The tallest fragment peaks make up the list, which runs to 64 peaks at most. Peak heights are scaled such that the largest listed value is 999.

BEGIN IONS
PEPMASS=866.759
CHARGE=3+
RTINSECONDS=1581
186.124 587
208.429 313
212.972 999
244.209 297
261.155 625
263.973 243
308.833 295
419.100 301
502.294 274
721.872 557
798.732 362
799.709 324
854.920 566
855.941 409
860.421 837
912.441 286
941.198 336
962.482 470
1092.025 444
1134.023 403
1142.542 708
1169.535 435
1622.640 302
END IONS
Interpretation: GKQTMQVDEHPRPQTTMEQLNK as its M+2 isotope (confidence 65%); alternatively GKQTMQ[Deamidated]VDEHPRPQTTMEQLNK as its M+1 isotope (confidence 25%)
Either deamidation, or the instrument picked a heavier isotope.
Observed mass: 2597.255 Da (M+2 peak)
Assignments for the leading candidate: 186.12 is b2, 261.16 is y2, 502.29 is y4, 721.87 is y12++, 854.92 is y14++, 860.42 is parent-NH3+++, 912.44 is y15++

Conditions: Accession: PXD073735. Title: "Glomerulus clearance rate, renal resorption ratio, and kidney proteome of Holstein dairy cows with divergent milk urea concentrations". The biological material was derived from Bos taurus. Conditions of this sample: strain: German Holstein; material: kidney cortex and medulla; medium: total mixed ration, 15% crude protein. The proteins were cleaved with trypsin. The mass spectrometer was Q Exactive HF.